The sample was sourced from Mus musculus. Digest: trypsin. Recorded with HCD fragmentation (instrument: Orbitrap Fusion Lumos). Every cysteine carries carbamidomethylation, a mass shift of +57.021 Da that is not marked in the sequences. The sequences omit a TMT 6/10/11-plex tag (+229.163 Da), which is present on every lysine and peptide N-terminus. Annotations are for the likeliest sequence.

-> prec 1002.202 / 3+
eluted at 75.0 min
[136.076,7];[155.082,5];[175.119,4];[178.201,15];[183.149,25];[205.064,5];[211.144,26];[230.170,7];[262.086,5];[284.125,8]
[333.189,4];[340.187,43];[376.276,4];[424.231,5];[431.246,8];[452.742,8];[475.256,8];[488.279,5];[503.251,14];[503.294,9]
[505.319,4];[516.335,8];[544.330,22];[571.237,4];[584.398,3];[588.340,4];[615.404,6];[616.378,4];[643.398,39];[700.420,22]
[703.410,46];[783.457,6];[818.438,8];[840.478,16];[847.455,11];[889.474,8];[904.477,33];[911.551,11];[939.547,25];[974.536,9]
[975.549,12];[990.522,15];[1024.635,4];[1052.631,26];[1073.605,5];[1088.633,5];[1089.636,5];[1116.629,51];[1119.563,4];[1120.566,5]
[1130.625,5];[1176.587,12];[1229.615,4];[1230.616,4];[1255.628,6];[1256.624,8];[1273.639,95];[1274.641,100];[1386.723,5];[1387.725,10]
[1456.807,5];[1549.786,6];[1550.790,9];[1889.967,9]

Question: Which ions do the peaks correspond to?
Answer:
175.12  y1
333.19  y3
503.29  y5
616.38  y6
703.41  y7
818.44  y8
889.47  y9
990.52  y10
1119.56  y11
1176.59  y12
1273.64  y13
1386.72  y14
1549.79  y15
431.25  b2
544.33  b3
643.40  b4
700.42  b5
847.46  b6
904.48  b7
1116.63  b9
1255.63  y13-H2O
1256.62  y13-NH3
783.46  b6-CH4SO
840.48  b7-CH4SO
939.55  b8-CH4SO
1052.63  b9-CH4SO
516.34  a3
615.40  a4
1088.63  a9
155.08  internal PG
183.15  internal IP-CO
205.06  internal GM[Oxidation]
211.14  internal IP
262.09  internal GM[Oxidation]G
284.13  internal PGE
340.19  internal PLE
503.25  internal PLEY
571.24  internal PGETAD
136.08  imm(Y)
230.17  cleaved tag
1089.64  a9 isotope
1120.57  y11 isotope
1274.64  y13 isotope
1550.79  y15 isotope

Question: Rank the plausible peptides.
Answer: SNLVGM[Oxidation]GVIPLEYLPGETADSLGLTGR (confidence 99%)
Probable second peptide in the scan: ILQSSSEVGYDAM[Oxidation]LGDFVNMVEK/3 at m/z 1002.84, with y1 376.28, y2 505.32, b3 584.40, b7 974.54, b8 1073.61, b9 1130.63